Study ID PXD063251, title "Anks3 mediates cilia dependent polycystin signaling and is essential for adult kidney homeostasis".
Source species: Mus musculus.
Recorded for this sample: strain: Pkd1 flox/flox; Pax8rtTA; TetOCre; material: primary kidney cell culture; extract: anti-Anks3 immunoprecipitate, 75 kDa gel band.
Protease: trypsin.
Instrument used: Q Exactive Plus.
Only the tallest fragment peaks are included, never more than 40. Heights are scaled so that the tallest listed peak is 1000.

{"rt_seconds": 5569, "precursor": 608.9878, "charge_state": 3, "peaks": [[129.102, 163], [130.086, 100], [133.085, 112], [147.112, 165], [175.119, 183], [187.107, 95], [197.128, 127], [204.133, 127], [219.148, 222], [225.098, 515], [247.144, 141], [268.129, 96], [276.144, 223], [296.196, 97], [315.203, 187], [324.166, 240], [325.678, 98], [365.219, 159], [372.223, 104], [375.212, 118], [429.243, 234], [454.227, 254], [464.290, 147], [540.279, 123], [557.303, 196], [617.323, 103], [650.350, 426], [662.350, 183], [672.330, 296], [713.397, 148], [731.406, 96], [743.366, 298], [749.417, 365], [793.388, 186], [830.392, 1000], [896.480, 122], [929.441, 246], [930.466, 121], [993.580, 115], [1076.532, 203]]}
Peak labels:
  147.112 y(1) +K
  315.203 y(3) +PA
  372.223 y(4) +G
  429.243 y(5) +G
  557.303 y(6) +Q
  672.330 y(7) +D
  743.366 y(8) +A
  830.392 y(9) +S
  1076.532 y(11) +FV
  454.227 b(5)
  650.350 b(7) +PV
  749.417 b(8) +V
  896.480 b(9) +F
  129.102 y(1)-18
  130.086 y(1)-17
  540.279 y(6)-17
  268.129 b(3)-18
  731.406 b(8)-18
  187.107 internal-VS
  197.128 internal-PV
  219.148 internal-VF-28
  247.144 internal-VF
  296.196 internal-PVV
  365.219 internal-PAPV
Match: PSTPAPVVFVSADQGGPAK 0.99
Modified residues: none; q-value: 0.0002; Protein match: F-box only protein 46 (Fbxo46, Q8BG80); Position in protein: 193-211; Species: Mus musculus